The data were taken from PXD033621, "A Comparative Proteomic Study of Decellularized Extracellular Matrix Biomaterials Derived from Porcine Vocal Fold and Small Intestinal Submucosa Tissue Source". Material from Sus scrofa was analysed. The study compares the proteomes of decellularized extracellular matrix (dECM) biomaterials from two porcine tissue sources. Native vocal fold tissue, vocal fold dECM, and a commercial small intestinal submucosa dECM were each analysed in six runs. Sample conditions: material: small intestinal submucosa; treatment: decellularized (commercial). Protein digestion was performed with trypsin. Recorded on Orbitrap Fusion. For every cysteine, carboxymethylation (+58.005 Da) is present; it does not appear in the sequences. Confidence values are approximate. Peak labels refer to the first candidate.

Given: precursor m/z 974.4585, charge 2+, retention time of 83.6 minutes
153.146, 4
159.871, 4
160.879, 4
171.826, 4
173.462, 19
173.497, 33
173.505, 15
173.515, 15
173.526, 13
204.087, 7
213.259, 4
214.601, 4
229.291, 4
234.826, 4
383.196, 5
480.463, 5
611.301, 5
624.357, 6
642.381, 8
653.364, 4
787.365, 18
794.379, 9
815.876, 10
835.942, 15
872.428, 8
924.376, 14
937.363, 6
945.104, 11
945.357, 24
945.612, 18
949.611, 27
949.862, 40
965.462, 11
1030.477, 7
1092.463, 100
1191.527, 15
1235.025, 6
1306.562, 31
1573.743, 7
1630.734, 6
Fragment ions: 924.376 (y8); 1092.463 (y10); 1191.527 (y11); 1306.562 (y12); 1573.743 (y15); 787.365 (y15++); 1630.734 (y16); 815.876 (y16++); 872.428 (y17++); 624.357 (b7-H2O); 965.462 (p-H2O++); 383.196 (int PGID)
Hits:
- GFIGPGIDVPAPDM(+31.99)STGER, 0.35